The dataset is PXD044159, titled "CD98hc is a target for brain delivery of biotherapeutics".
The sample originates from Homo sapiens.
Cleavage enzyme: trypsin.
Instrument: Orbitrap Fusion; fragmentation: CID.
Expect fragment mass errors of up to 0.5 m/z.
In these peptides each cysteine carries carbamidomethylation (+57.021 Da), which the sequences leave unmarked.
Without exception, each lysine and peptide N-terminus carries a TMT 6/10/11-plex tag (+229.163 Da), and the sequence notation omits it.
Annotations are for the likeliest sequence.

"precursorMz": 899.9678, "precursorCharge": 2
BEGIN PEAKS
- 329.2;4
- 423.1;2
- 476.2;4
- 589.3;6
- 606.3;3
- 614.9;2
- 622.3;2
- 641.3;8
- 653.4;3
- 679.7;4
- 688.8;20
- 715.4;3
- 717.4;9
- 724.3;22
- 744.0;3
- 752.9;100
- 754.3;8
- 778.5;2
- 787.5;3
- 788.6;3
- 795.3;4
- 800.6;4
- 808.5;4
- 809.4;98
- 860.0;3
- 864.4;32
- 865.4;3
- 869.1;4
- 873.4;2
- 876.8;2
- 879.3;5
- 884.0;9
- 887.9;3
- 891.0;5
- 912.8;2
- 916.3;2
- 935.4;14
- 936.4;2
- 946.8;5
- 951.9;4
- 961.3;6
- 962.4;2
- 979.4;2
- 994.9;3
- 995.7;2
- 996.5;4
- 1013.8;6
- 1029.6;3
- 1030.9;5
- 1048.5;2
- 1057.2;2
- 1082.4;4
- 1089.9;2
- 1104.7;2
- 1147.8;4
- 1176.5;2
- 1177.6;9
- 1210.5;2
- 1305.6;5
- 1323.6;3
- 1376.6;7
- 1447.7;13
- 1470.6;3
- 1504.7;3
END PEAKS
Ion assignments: 864.4 b5+, 935.4 y9+, 1447.7 b11+, 717.4 b4+, 1177.6 b8+, 1376.6 b10+, 589.3 b3+, 891.0 precursor-H2O++, 329.2 b1+, 1082.4 y10+, 1470.6 y13+, 1504.7 b12+, 1323.6 y12+, 865.4 b5+ M+1, 1210.5 y11+, 1048.5 b7+, 622.3 y6+, 936.4 y9+ M+1, 423.1 y4+
Call: VFLQM[Oxidation]PSEQAAGLY
Estimated probability: 0.99
Monoisotopic mass: 1797.9174 Da; Error: +2.0 ppm; Neutral mass: 1797.921 Da; Peptide ends: one end was not made by the enzyme; Residues whose order the peaks leave open: P6-S7, Q9-A10, L13-Y14